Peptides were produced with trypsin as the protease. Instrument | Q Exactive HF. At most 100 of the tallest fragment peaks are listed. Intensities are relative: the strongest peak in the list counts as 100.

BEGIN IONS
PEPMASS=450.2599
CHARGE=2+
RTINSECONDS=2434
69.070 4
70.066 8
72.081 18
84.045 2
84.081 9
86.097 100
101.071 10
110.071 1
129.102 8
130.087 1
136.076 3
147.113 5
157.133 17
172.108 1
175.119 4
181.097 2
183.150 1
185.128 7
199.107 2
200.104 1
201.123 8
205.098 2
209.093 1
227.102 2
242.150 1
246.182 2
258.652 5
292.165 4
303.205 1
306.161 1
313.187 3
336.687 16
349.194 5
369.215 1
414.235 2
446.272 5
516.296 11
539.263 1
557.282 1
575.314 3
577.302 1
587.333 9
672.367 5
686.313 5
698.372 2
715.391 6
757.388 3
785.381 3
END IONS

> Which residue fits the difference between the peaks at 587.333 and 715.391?
The residue mass of glutamine (Q) is 128.059, which matches the gap of 128.058.

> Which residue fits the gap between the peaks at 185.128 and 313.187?
That is a gap of 128.059, so it matches glutamine (Q) (residue mass 128.059).

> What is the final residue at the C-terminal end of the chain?
The residue is arginine (R).

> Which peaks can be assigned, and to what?
- P immonium, 70.066
- Q-NH3 immonium, 84.045
- L/I immonium, 86.097
- Q immonium, 101.071
- a2, 157.133
- internal QA-CO, 172.108
- y1, 175.119
- b2, 185.128
- internal QA, 200.104
- internal LQ, 242.150
- y4^2, 258.652
- y2, 306.161
- b3, 313.187
- y4, 516.296
- y5, 587.333
- y6-NH3, 698.372
- y6, 715.391

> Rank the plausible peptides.
ALQAPLMR - 99%

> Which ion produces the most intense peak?
mz=86.097; ion=L/I immonium; description=the immonium ion of leucine or isoleucine

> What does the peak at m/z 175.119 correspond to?
The signal at m/z 175.119 is annotated y1: the last residue (R), charge 1+.

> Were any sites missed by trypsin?
No missed sites.